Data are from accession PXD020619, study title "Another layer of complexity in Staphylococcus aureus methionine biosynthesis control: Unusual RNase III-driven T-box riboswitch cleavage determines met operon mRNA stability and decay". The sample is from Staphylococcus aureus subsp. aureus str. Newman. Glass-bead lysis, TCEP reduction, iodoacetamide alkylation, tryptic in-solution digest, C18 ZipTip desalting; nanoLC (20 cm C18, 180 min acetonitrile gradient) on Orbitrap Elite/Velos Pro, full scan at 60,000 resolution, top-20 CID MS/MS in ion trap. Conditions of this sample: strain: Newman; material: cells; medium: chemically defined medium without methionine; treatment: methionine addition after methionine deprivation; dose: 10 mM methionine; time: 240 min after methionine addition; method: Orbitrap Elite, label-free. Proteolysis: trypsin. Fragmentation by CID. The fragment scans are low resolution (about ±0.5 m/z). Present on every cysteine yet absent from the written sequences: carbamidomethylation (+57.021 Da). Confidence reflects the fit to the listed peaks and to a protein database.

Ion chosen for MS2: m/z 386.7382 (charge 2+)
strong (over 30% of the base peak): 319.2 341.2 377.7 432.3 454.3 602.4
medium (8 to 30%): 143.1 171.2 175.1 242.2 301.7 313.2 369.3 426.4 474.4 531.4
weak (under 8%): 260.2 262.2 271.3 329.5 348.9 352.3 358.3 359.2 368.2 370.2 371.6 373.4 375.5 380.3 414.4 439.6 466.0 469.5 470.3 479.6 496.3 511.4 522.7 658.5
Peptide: GIAVLGSR
Probability: 99%
Close rivals: -
Monoisotopic mass: 771.4603 Da | Precursor error: +2.0 ppm | Share of listed intensity explained: 84% | Bond coverage: 7 of 7 | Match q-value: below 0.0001 | Source protein: Staphopain A (sspP, P65825) | Position in protein: 316-323 | Species: Staphylococcus aureus | Measured neutral mass: 771.462 Da | Order not shown by the fragments: none
Annotation: {"a2": 143.1, "b2": 171.2, "y1": 175.1, "b3": 242.2, "y2": 262.2, "y6(2+)": 301.7, "a4": 313.2, "y3": 319.2, "b4": 341.2, "y7(2+)": 358.3, "p-H2O(2+)": 377.7, "a5": 426.4, "y4": 432.3, "b5": 454.3, "b6": 511.4, "y5": 531.4, "y6": 602.4}